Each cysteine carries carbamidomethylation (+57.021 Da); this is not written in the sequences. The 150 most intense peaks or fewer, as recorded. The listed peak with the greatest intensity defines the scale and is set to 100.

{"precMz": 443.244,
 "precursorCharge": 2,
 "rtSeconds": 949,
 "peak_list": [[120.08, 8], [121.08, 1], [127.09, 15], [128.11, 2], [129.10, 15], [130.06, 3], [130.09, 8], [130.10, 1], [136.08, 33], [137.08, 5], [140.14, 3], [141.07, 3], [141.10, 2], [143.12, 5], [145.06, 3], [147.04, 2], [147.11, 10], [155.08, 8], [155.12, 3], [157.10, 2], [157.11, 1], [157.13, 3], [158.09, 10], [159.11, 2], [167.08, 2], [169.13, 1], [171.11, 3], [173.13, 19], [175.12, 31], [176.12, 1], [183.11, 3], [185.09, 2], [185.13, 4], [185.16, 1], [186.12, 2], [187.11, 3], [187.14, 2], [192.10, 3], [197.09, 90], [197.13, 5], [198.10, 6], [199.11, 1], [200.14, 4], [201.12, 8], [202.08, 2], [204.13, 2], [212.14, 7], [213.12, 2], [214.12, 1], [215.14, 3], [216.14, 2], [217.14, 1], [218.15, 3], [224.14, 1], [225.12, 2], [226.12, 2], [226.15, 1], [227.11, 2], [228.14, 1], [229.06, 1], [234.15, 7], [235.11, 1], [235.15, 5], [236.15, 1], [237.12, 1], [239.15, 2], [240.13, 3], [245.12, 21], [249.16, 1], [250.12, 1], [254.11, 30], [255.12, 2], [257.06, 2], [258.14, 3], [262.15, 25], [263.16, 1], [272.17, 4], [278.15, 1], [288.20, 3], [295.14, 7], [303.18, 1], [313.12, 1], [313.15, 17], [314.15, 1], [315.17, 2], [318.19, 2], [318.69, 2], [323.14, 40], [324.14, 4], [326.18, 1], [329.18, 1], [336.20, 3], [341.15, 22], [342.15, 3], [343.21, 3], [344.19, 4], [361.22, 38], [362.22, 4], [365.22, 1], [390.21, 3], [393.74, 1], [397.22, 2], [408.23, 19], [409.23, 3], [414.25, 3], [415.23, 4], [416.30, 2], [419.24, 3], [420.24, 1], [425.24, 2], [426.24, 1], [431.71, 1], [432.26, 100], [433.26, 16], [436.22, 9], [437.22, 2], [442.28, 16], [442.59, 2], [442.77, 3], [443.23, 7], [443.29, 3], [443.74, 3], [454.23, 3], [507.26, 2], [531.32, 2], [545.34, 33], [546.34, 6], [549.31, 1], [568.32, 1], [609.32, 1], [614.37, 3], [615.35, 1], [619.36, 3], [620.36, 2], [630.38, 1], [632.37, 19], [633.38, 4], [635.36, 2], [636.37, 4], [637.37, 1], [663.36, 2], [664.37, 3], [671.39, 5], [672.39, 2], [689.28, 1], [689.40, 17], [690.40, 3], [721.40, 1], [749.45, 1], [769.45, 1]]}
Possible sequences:
#1 VN(-17.03)GSLAVSR (75%)
Neutral mass: 884.473 Da
Peak labels: 143.12 -> internal AV-28; 145.06 -> internal GS; 157.11 -> y1-18; 157.13 -> internal LA-28; 158.09 -> y1-17; 159.11 -> internal VS-28; 171.11 -> internal AV; 173.13 -> internal SL-28; 175.12 -> y1; 176.12 -> y1 isotope; 183.11 -> internal SL-18; 185.13 -> internal LA; 187.11 -> internal VS; 197.09 -> b2; 198.10 -> b2 isotope; 201.12 -> internal SL; 226.12 -> a3; 240.13 -> internal GSL-18; 245.12 -> y2-17; 254.11 -> b3; 255.12 -> b3 isotope; 258.14 -> internal GSL; 262.15 -> y2; 263.16 -> y2 isotope; 313.15 -> a4; 314.15 -> a4 isotope; 323.14 -> b4-18; 324.14 -> b4-18 isotope; 329.18 -> internal GSLA; 336.20 -> y7-18^2+; 341.15 -> b4; 342.15 -> b4 isotope; 343.21 -> y3-18; 344.19 -> y3-17; 361.22 -> y3; 362.22 -> y3 isotope; 414.25 -> y4-18; 415.23 -> y4-17; 426.24 -> a5; 432.26 -> y4; 433.26 -> y4 isotope; 436.22 -> b5-18; 437.22 -> b5-18 isotope; 454.23 -> b5; 507.26 -> b6-18; 545.34 -> y5; 546.34 -> y5 isotope; 614.37 -> y6-18; 615.35 -> y6-17; 632.37 -> y6; 633.38 -> y6 isotope; 671.39 -> y7-18; 672.39 -> y7-18 isotope; 689.40 -> y7; 690.40 -> y7 isotope

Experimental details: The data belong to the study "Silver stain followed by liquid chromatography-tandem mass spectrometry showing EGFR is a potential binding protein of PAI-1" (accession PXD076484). Sample species: Homo sapiens. Sample details: strain: Panc-1; material: pancreatic ductal adenocarcinoma cells; treatment: pull-down with bait Flag-PAI-1; extract: anti-Flag immunoprecipitate. The sample was digested using trypsin. The instrument in this experiment was Q Exactive Plus; ions were fragmented by HCD.